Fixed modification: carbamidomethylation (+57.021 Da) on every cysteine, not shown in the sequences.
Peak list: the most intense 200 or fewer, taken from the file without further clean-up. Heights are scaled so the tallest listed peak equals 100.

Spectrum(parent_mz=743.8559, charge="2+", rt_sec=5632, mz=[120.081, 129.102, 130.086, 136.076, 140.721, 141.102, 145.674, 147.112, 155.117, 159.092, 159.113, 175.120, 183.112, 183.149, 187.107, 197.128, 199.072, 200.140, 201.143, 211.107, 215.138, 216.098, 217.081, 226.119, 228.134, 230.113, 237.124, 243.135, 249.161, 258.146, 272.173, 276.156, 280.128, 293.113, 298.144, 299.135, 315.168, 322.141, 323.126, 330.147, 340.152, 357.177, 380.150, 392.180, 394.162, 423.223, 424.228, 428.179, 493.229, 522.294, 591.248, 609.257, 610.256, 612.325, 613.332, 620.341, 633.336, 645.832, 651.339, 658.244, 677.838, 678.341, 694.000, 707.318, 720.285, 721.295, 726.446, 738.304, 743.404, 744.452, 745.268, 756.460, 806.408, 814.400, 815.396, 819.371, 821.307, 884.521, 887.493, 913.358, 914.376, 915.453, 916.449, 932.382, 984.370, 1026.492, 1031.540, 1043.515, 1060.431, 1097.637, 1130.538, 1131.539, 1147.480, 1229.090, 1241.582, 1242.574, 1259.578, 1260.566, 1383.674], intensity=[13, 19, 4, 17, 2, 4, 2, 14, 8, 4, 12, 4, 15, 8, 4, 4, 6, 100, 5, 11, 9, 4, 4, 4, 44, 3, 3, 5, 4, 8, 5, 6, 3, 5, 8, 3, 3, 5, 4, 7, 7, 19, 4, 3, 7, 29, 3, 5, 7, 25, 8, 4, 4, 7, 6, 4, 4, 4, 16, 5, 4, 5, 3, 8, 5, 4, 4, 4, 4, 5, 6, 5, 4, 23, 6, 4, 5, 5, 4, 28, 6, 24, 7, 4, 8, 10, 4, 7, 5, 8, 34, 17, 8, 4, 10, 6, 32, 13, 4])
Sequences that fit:
- NLESQTYEVFEK (secure, 99%)
Modifications: none
Calculated monoisotopic mass: 1485.6987 Da
Mass error: -1.0 ppm
Neutral mass: 1485.697 Da
Peptide ends: one end was not made by the enzyme
Order not shown by the fragments: N1-L2
Marked peaks: F immonium = 120.081 | y1-H2O = 129.102 | y1-NH3 = 130.086 | Y immonium = 136.076 | y1 = 147.112 | ES-H2O internal = 199.072 | a2 = 200.140 | a2 13C = 201.143 | b2-NH3 = 211.107 | LE-CO internal = 215.138 | SQ internal = 216.098 | ES internal = 217.081 | b2 = 228.134 | QT internal = 230.113 | LE internal = 243.135 | y2-H2O = 258.146 | y2 = 276.156 | YE internal = 293.113 | b3-NH3 = 340.152 | b3 = 357.177 | YEV internal = 392.180 | TYE internal = 394.162 | y3 = 423.223 | y3 13C = 424.228 | TYEV internal = 493.229 | y4 = 522.294 | y5-H2O = 633.336 | y5 = 651.339 | y11-H2O(2+) = 677.838 | y11-H2O(2+) 13C = 678.341 | y6 = 814.400 | y6 13C = 815.396 | y7 = 915.453 | y7 13C = 916.449 | y8-NH3 = 1026.492 | y8 = 1043.515 | y9 = 1130.538 | y9 13C = 1131.539 | y10-H2O = 1241.582 | y10-H2O 13C = 1242.574 | y10 = 1259.578

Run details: Sample origin: Homo sapiens. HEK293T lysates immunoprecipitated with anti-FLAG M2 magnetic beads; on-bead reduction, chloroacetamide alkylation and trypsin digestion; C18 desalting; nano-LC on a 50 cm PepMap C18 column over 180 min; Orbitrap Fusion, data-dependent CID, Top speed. Conditions of this sample: strain: HEK293T; material: cells; genotype: 3x-FLAG-viperin overexpression; treatment: anti-FLAG pull-down; extract: anti-FLAG immunoprecipitation. Protein cleavage by trypsin. Instrument: Orbitrap Fusion; fragmentation: HCD.